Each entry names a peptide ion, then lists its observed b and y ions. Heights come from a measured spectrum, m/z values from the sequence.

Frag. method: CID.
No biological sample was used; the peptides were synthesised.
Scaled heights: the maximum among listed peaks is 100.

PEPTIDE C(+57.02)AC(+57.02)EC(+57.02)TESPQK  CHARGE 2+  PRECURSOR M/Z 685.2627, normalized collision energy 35
232.075; 17 <b2> | 275.171; 4 <y2>
372.224; 73 <y3> | 392.106; 41 <b3>
425.192; 1 <y7++> | 459.256; 100 <y4>
521.148; 27 <b4> | 569.729; 31 <y9++>
588.299; 32 <y5> | 605.247; 5 <y10++>
689.346; 1 <y6> | 782.227; 8 <b6>
849.377; 61 <y7> | 911.269; 33 <b7>
978.420; 51 <y8> | 998.301; 35 <b8>
1095.354; 1 <b9> | 1138.450; 75 <y9>
1209.487; 5 <y10> | 1223.413; 14 <b10>

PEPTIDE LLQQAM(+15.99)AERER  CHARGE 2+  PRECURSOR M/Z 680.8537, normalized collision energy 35
227.175; 12 <b2> | 304.162; 23 <y2>
355.234; 9 <b3> | 404.193; 2 <y6++>
439.711; 10 <y7++> | 460.263; 96 <y3>
483.293; 10 <b4> | 503.740; 9 <y8++>
529.277; 13 <b9++> | 554.330; 23 <b5>
567.770; 20 <y9++> | 589.305; 9 <y4>
593.798; 13 <b10++> | 624.312; 20 <y10++>
660.342; 42 <y5> | 701.365; 4 <b6>
772.402; 9 <b7> | 807.378; 4 <y6>
878.415; 8 <y7> | 901.445; 32 <b8>
1006.473; 5 <y8> | 1057.546; 12 <b9>
1186.589; 100 <b10>

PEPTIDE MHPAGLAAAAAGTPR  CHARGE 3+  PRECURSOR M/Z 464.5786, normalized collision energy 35
175.119; 1 <y1> | 187.113; 1 <y3++>
219.102; 1 <b4++> | 251.143; 1 <y5++>
269.107; 5 <b2> | 272.172; 3 <y2>
286.661; 3 <y6++> | 304.155; 1 <b6++>
322.180; 2 <y7++> | 339.673; 1 <b7++>
357.698; 1 <y8++> | 366.159; 1 <b3>
373.219; 5 <y3> | 375.192; 8 <b8++>
393.217; 1 <y9++> | 410.710; 35 <b9++>
430.241; 50 <y4> | 437.197; 2 <b4>
446.229; 86 <b10++> | 449.759; 5 <y10++>
481.747; 100 <b11++> | 494.218; 1 <b5>
501.278; 18 <y5> | 510.258; 10 <b12++>
513.788; 1 <y12++> | 560.782; 8 <b13++>
562.315; 2 <y13++> | 572.315; 8 <y6>
607.302; 1 <b6> | 609.308; 1 <b14++>
630.844; 1 <y14++> | 643.352; 1 <y7>
678.339; 2 <b7> | 714.389; 1 <y8>
749.376; 3 <b8> | 785.426; 1 <y9>
820.413; 4 <b9> | 891.451; 2 <b10>
1019.509; 1 <b12>

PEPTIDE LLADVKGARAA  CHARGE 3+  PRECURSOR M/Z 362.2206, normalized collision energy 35
159.100; 1 <y3++> | 161.092; 1 <y2>
223.130; 1 <y5++> | 227.175; 10 <b2>
287.177; 1 <y6++> | 298.213; 1 <b3>
317.193; 1 <y3> | 320.705; 1 <b6++>
336.711; 43 <y7++> | 388.230; 1 <y4>
394.225; 1 <y8++> | 413.239; 11 <b4>
429.743; 100 <y9++> | 445.252; 4 <y5>
462.785; 1 <b9++> | 486.285; 29 <y10++>
498.303; 1 <b10++> | 512.308; 1 <b5>
573.347; 1 <y6> | 640.403; 1 <b6>
672.415; 1 <y7> | 787.442; 1 <y8>

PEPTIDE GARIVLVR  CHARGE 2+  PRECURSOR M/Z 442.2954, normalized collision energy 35
129.066; 6 <b2> | 175.119; 58 <y1>
249.163; 2 <b5++> | 274.187; 10 <y2>
285.167; 22 <b3> | 300.216; 1 <y5++>
305.705; 4 <b6++> | 355.240; 4 <b7++>
378.266; 10 <y6++> | 387.271; 32 <y3>
398.251; 12 <b4> | 413.785; 19 <y7++>
486.340; 65 <y4> | 497.319; 23 <b5>
599.424; 75 <y5> | 610.404; 66 <b6>
709.472; 100 <b7> | 755.525; 2 <y6>
826.562; 1 <y7>

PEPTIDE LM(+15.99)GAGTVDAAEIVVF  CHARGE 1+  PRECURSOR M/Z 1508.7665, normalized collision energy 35
547.254; 2 <b6> | 606.350; 1 <y5>
646.323; 4 <b7> | 677.387; 1 <y6>
748.424; 1 <y7> | 761.350; 12 <b8>
832.387; 5 <b9> | 863.451; 2 <y8>
903.424; 9 <b10> | 962.519; 3 <y9>
1032.467; 21 <b11> | 1063.567; 12 <y10>
1120.589; 1 <y11> | 1145.551; 51 <b12>
1244.619; 93 <b13> | 1248.647; 5 <y13>
1343.688; 100 <b14> | 1395.682; 1 <y14>

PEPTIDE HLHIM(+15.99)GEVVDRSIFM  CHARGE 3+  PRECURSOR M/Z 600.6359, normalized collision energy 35
251.150; 2 <b2> | 297.127; 21 <y2>
324.668; 4 <b5++> | 327.176; 1 <y5++>
353.179; 2 <b6++> | 388.209; 2 <b3>
410.211; 2 <y3> | 417.700; 23 <b7++>
434.223; 3 <y7++> | 467.234; 28 <b8++>
483.758; 3 <y8++> | 497.243; 2 <y4>
501.293; 9 <b4> | 516.768; 7 <b9++>
548.279; 2 <y9++> | 574.282; 7 <b10++>
576.790; 2 <y10++> | 648.329; 2 <b5>
650.307; 1 <y11++> | 652.332; 5 <b11++>
653.344; 3 <y5> | 695.848; 11 <b12++>
705.350; 1 <b6> | 706.849; 3 <y12++>
752.390; 100 <b13++> | 768.371; 15 <y6>
775.379; 2 <y13++> | 825.925; 85 <b14++>
831.921; 2 <y14++> | 834.393; 7 <b7>
867.439; 16 <y7> | 933.461; 4 <b8>
966.508; 6 <y8> | 1032.530; 1 <b9>
1095.550; 1 <y9> | 1147.556; 1 <b10>
1152.572; 2 <y10> | 1299.607; 1 <y11>
1303.658; 1 <b11>

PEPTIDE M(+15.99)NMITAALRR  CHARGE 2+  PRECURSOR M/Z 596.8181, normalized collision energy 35
175.119; 34 <y1> | 262.086; 45 <b2>
293.693; 7 <y5++> | 331.220; 6 <y2>
344.217; 12 <y6++> | 393.126; 66 <b3>
400.759; 18 <y7++> | 444.304; 16 <y3>
466.279; 100 <y8++> | 506.210; 41 <b4>
509.762; 21 <b9++> | 515.341; 49 <y4>
523.300; 65 <y9++> | 586.378; 41 <y5>
607.258; 5 <b5> | 678.295; 10 <b6>
687.426; 61 <y6> | 749.332; 9 <b7>
800.510; 21 <y7> | 862.416; 5 <b8>
931.551; 60 <y8> | 1018.517; 80 <b9>
1045.594; 44 <y9>

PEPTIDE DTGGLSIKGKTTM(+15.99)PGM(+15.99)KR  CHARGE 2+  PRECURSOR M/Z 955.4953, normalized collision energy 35
303.214; 2 <y2> | 331.125; 1 <b4>
415.224; 1 <b9++> | 444.209; 3 <b5>
450.249; 1 <y3> | 479.272; 1 <b10++>
507.271; 1 <y4> | 531.241; 5 <b6>
541.278; 2 <y9++> | 569.789; 3 <y10++>
580.320; 1 <b12++> | 604.324; 22 <y5>
633.836; 4 <y11++> | 644.325; 10 <b7>
690.379; 5 <y12++> | 702.364; 7 <b14++>
733.895; 5 <y13++> | 751.359; 5 <y6>
772.420; 4 <b8> | 790.437; 4 <y14++>
804.392; 1 <b16++> | 818.947; 4 <y15++>
829.441; 9 <b9> | 847.458; 9 <y16++>
852.407; 10 <y7> | 868.440; 4 <b17++>
897.982; 100 <y17++> | 957.536; 5 <b10>
1058.584; 5 <b11> | 1081.549; 7 <y9>
1138.571; 50 <y10> | 1159.632; 7 <b12>
1266.666; 20 <y11> | 1306.667; 17 <b13>
1379.750; 3 <y12> | 1403.720; 2 <b14>
1460.741; 1 <b15> | 1466.782; 5 <y13>
1607.777; 5 <b16> | 1636.887; 1 <y15>
1735.872; 17 <b17>

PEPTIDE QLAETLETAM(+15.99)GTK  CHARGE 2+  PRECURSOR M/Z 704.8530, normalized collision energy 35
242.150; 12 <b2> | 248.160; 1 <y2>
305.182; 12 <y3> | 312.655; 1 <y6++>
313.187; 7 <b3> | 377.176; 1 <y7++>
442.230; 14 <b4> | 452.217; 19 <y4>
484.242; 5 <y9++> | 523.254; 20 <y5>
543.277; 6 <b5> | 584.282; 5 <y11++>
624.302; 48 <y6> | 656.361; 21 <b6>
753.345; 100 <y7> | 785.404; 13 <b7>
866.429; 45 <y8> | 886.452; 4 <b8>
957.489; 3 <b9> | 967.477; 60 <y9>
1096.519; 27 <y10> | 1104.524; 7 <b10>
1161.546; 1 <b11> | 1167.556; 46 <y11>
1262.593; 9 <b12> | 1280.640; 4 <y12>